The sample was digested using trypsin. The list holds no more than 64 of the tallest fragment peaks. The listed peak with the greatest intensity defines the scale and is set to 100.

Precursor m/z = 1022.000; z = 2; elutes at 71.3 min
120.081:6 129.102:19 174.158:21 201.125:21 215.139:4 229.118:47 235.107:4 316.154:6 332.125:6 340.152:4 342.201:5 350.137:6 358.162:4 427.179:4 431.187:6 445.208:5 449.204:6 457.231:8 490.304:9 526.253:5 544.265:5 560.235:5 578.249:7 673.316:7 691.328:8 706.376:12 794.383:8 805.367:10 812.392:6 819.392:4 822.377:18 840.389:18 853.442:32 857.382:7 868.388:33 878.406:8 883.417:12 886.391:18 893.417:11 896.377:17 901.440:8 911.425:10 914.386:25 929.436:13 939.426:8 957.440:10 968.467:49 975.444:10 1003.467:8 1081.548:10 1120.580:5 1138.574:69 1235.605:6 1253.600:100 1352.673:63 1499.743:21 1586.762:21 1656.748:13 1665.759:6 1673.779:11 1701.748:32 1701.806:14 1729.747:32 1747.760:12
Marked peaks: y4 490.304; y6 706.376; y7 853.442; y8 968.467; y9 1081.548; y10 1138.574; y11 1253.600; y12 1352.673; y13 1499.743; y14 1586.762; y15 1701.806; b2 229.118; b3 342.201; b4 457.231; b5 544.265; b6 691.328; y10-H2O 1120.580; y11-H2O 1235.605; b5-H2O 526.253; b6-H2O 673.316; a2 201.125; TL internal 215.139; SF internal 235.107; DSF-H2O internal 332.125; EID-H2O internal 340.152; DSF internal 350.137; EID internal 358.162; DSFV internal 449.204; immonium F 120.081
Possible sequences:
1. VEIDSFVDGIDFSETLTR | secure
PTMs: none
Intensity explained: 56%
Precursor neutral mass: 2041.985 Da